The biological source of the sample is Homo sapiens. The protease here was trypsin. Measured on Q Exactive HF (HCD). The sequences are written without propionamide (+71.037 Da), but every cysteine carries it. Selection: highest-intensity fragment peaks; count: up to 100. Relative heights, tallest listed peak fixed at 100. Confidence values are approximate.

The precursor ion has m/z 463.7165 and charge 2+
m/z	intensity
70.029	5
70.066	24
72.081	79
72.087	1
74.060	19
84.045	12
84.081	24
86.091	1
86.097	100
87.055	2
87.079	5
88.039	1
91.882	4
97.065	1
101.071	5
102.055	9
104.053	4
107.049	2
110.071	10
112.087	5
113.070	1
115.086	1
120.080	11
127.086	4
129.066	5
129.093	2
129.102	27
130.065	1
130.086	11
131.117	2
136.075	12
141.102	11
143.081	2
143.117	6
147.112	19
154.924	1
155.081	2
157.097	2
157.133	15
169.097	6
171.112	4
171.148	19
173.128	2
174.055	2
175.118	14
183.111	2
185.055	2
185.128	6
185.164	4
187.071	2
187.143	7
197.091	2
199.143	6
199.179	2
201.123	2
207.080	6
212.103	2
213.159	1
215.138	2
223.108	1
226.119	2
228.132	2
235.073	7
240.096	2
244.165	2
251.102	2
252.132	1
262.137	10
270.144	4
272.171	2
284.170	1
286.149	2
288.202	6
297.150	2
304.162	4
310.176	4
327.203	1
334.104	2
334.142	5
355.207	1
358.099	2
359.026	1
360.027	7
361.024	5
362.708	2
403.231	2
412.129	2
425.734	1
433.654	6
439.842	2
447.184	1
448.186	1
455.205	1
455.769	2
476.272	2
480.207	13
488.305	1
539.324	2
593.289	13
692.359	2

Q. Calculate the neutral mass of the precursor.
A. The value is 925.418 Da, the product of (m/z − 1.00728) and 2.

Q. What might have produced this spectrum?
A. {"M[Oxidation]SVIW[Dioxidation]DK": "90%"}

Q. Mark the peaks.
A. 86.097 = immonium L/I | 72.081 = immonium V | 129.102 = y1-H2O | 84.081 = immonium K-NH3 | 147.112 = y1 | 593.289 = y4 | 480.207 = y3 | 130.086 = y1-NH3 | 262.137 = y2 | 235.073 = b2 | 207.080 = a2 | 334.142 = b3 | 185.164 = internal VI-CO | 104.053 = immonium M | 270.144 = b3-CH4SO | 692.359 = y5 | 297.150 = y4++ | 334.104 = internal W[Dioxidation]D | 213.159 = internal VI | 88.039 = immonium D | 455.205 = prec-NH3++ | 447.184 = internal IW[Dioxidation]D

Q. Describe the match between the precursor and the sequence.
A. The error is -3.3 ppm relative to the theoretical m/z of 463.7180.